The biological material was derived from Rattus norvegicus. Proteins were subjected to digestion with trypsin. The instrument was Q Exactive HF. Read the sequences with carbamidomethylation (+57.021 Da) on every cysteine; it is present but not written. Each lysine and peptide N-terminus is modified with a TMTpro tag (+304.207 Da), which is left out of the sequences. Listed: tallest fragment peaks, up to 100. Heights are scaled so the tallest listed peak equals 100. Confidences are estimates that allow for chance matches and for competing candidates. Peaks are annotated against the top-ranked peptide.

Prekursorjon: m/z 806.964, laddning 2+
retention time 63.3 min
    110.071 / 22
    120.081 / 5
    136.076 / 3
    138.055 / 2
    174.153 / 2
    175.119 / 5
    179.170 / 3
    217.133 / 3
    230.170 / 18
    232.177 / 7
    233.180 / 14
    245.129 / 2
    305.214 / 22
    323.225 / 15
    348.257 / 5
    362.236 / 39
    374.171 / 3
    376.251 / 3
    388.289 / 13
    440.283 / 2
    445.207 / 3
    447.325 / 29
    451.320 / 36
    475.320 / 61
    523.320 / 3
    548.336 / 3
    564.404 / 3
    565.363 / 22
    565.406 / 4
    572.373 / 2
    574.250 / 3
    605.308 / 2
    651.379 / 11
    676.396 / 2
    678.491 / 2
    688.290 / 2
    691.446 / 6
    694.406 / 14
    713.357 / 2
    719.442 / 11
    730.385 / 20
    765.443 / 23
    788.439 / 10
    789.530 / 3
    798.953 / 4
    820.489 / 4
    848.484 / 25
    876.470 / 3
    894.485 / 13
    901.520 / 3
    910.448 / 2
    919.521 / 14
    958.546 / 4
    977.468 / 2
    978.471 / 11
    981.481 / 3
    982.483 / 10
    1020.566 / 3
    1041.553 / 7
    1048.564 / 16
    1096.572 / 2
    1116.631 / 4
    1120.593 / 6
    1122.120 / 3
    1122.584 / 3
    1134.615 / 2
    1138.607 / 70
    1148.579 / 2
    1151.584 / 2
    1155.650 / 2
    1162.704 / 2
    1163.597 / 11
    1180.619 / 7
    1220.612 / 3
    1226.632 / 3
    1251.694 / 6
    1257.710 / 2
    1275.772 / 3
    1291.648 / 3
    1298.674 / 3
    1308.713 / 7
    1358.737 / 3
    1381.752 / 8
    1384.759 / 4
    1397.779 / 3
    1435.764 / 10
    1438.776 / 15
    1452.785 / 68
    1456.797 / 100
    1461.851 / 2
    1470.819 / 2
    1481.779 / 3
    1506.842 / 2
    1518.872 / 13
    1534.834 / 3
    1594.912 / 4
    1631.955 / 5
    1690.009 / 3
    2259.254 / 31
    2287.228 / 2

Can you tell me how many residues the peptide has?
9 amino acid residues.

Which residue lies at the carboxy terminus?
Lysine (K)

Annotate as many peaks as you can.
451.320 -> y1 +K, 565.363 -> y2 +N, 694.406 -> y3 +E, 765.443 -> y4 +A, 894.485 -> y5 +E, 1041.553 -> y6 +F, 1138.607 -> y7 +P, 1251.694 -> y8 +L, 362.236 -> b1 +G, 475.320 -> b2 +L, 572.373 -> b3 +P, 719.442 -> b4 +F, 848.484 -> b5 +E, 919.521 -> b6 +A, 1048.564 -> b7 +E, 548.336 -> y2-NH3, 676.396 -> y3-H2O, 876.470 -> y5-H2O, 1120.593 -> y7-H2O, 447.325 -> a2, 691.446 -> a4, 820.489 -> a5, 1020.566 -> a7, 217.133 -> internal PF-CO, 245.129 -> internal PF, 374.171 -> internal PFE, 445.207 -> internal PFEA, 574.250 -> internal PFEAE, 688.290 -> internal PFEAEN, 120.081 -> imm(F), 305.214 -> intact tag

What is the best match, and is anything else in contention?
GLPFEAENK - 99%